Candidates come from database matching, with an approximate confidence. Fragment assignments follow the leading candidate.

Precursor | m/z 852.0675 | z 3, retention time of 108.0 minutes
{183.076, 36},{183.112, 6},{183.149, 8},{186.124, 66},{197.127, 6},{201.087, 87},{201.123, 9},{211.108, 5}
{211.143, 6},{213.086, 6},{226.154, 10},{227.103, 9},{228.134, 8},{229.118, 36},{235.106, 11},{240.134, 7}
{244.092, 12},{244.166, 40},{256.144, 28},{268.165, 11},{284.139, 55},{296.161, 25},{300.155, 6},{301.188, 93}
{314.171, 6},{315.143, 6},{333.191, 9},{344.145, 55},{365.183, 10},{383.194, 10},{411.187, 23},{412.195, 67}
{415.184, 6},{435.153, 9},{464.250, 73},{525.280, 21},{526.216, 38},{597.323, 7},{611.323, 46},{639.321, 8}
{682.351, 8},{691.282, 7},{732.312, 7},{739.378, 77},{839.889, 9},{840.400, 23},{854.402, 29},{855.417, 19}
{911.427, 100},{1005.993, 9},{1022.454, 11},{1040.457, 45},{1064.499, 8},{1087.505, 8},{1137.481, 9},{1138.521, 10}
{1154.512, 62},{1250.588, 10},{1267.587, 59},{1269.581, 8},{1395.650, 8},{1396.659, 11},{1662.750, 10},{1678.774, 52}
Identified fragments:
| m/z | ion |
|---|---|
| 244.166 | y2 +PK |
| 301.188 | y3 +G |
| 464.250 | y4 +Y |
| 611.323 | y5 +F |
| 682.351 | y6 +A |
| 739.378 | y7 +G |
| 854.402 | y8 +D |
| 911.427 | y9 +G |
| 1040.457 | y10 +E |
| 1154.512 | y11 +N |
| 1267.587 | y12 +L |
| 1395.650 | y13 +Q |
| 1678.774 | y15 +PW |
| 839.889 | y15^2 |
| 1005.993 | y18^2 +FGK |
| 201.087 | b2 +EA |
| 314.171 | b3 +L |
| 691.282 | b6 +DDF |
| 226.154 | y2-H2O |
| 1022.454 | y10-H2O |
| 1137.481 | y11-NH3 |
| 1250.588 | y12-NH3 |
| 183.076 | b2-H2O |
| 296.161 | b3-H2O |
| 411.187 | b4-H2O |
| 526.216 | b5-H2O |
| 1269.581 | b11-H2O |
| 186.124 | internal GK |
| 201.123 | internal LD-CO |
| 228.134 | internal LN |
| 229.118 | internal LD |
| 244.092 | internal NE |
| 256.144 | internal PW-CO |
| 284.139 | internal PW |
| 300.155 | internal ALD |
| 315.143 | internal WQ |
| 333.191 | internal FGK |
| 344.145 | internal LDD |
| 412.195 | internal PWQ |
| 415.184 | internal ALDD |
| 435.153 | internal DDFG |
| 525.280 | internal PWQL |
| 639.321 | internal PWQLN |
| 1396.659 | y13 iso1 |
Sequence: EALDDFGKPWQLNEGDGAFYGPK
Match confidence: secure
Mods: none
Formula: C117H164N28O37
Mass error: -0.2 ppm
Bonds covered: 17 of 22
Precursor neutral mass: 2553.181 Da

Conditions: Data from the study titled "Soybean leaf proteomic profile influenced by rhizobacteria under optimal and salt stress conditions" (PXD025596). Taxon: Glycine max. Leaf protein extracted with a plant total protein kit after methanol/acetone washes, tryptic digestion, shotgun LC-MS/MS on Orbitrap, Mascot search against soybean RefSeq. The protease used was trypsin. Acquisition instrument: Q Exactive HF.